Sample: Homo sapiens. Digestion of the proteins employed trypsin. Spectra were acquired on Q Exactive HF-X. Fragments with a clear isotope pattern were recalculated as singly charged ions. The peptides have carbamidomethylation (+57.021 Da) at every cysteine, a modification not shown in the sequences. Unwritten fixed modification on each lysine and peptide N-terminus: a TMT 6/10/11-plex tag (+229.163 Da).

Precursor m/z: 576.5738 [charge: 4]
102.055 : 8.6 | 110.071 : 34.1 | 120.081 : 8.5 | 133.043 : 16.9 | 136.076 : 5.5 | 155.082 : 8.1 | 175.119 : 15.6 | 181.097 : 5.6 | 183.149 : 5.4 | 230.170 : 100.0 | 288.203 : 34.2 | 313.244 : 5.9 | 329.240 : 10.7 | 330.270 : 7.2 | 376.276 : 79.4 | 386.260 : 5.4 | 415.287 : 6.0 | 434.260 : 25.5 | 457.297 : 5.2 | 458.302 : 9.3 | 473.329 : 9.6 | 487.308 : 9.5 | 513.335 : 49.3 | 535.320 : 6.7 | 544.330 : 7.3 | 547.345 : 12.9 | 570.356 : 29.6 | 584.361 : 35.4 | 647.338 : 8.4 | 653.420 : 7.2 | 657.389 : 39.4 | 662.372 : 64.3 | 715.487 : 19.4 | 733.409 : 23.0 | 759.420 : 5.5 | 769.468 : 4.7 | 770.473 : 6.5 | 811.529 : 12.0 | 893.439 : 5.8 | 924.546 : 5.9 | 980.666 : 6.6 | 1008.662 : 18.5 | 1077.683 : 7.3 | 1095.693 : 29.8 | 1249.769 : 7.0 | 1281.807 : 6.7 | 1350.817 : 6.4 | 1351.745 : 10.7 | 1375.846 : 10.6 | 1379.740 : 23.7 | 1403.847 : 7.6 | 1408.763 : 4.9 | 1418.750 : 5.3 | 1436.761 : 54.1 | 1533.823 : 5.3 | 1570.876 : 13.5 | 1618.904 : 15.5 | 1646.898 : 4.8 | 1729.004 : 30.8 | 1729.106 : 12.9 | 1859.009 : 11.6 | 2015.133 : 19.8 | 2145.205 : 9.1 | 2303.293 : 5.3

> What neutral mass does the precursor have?
The expression (m/z − 1.00728) × 4 evaluates to 2302.266 Da.

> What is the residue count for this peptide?
15 residues long.

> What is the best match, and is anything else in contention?
  GFLDACEKGPLSGHK (0.99)

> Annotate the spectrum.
{"y1": 376.276, "y2": 513.335, "y3": 570.356, "y4": 657.389, "y5": 770.473, "y7": 924.546, "y8": 1281.807, "y10": 1570.876, "b2": 434.260, "b3": 547.345, "b4": 662.372, "b5": 733.409, "b6": 893.439, "b8": 1379.740, "b9": 1436.761, "b10": 1533.823, "b11": 1646.898, "b9-H2O": 1418.750, "a8": 1351.745, "a9": 1408.763, "a11": 1618.904, "precursor": 2303.293, "int. GP": 155.082, "int. KG": 415.287, "int. EK": 487.308, "int. EKG": 544.330, "int. CEK": 647.338, "E immonium": 102.055, "H immonium": 110.071, "F immonium": 120.081, "C(cam) immonium": 133.043, "whole tag": 230.170}

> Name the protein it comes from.
Elongation factor G, mitochondrial (GFM1, Q96RP9), residues 589 to 603.